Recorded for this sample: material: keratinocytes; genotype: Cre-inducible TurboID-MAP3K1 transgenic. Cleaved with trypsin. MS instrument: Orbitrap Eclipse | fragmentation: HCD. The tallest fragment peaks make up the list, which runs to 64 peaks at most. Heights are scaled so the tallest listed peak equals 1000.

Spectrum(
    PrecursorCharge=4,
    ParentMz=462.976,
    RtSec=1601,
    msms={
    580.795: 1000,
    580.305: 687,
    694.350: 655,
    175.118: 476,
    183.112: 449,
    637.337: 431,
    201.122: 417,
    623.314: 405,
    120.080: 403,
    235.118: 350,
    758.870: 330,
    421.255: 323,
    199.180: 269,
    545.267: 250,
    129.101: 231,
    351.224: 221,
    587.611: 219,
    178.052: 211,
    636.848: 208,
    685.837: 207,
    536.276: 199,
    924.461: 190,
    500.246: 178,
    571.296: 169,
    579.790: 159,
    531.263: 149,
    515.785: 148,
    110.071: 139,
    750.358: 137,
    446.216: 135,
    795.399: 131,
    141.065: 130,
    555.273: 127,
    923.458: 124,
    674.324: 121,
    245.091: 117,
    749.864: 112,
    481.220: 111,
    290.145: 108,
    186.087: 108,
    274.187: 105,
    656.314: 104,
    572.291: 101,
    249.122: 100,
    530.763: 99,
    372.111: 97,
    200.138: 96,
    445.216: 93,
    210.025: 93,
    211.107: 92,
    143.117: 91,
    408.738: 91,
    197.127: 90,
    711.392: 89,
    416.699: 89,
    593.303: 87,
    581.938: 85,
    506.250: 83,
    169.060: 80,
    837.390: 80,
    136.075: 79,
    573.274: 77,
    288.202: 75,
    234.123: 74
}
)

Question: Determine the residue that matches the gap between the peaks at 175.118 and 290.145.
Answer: Gap 115.027: aspartate (D), residue mass 115.027.

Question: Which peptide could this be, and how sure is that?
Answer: ANFENLAKEREQEDR
Match confidence: 99%
Lower-ranked matches: nothing close

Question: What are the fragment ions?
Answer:
- 175.118: y1
- 290.145: y2
- 416.699: y6++
- 481.220: y7++
- 545.267: y8++
- 694.350: y11++
- 758.870: y12++
- 506.250: y12+++
- 555.273: y13+++
- 445.216: y14++++
- 186.087: b2
- 685.837: y11-NH3++
- 749.864: y12-H2O++
- 750.358: y12-NH3++
- 169.060: b2-NH3
- 500.246: b9-H2O++
- 120.080: Imm-F
Further peaks fit a co-eluting peptide: EVPHQTASDFVR [z=3] - y2 274.187, y3 421.255, y5 623.314, y7 795.399, y8 923.458